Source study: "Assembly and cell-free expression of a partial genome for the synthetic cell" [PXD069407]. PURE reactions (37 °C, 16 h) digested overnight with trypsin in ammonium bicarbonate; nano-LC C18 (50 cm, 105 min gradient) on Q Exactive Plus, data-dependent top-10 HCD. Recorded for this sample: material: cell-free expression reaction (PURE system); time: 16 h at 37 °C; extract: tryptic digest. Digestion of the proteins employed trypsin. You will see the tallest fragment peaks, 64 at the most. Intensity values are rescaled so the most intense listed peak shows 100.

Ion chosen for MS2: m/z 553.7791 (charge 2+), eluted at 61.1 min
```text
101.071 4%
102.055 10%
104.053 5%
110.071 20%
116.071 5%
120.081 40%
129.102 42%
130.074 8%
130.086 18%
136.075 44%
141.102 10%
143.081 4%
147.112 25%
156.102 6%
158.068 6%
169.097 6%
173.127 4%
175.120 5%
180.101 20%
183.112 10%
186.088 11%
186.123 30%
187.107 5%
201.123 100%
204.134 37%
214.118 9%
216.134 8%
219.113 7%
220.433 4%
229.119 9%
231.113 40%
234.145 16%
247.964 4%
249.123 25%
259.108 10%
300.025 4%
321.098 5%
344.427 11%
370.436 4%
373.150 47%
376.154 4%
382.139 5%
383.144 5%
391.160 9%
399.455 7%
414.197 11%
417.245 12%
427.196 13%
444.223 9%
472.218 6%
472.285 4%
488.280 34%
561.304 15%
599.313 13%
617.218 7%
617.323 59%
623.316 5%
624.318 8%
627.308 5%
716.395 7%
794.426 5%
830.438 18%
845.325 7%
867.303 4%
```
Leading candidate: EFNVEANVGK 99%
Modifications: none | Precursor mass error: +2.9 ppm | Source protein: Elongation factor G (fusA, P0A6N0)
Explained peaks:
617.323: y6
373.150: b3-H2O
129.102: y1-H2O
120.081: imm(F)
204.134: y2
488.280: y5
186.123: y2-H2O
147.112: y1
249.123: a2
130.086: y1-NH3
830.438: y8
599.313: y6-H2O
417.245: y4
414.197: int(NVEA)
102.055: a1
259.108: b2-H2O
391.160: b3
716.395: y7
472.218: b4-H2O
187.107: y2-NH3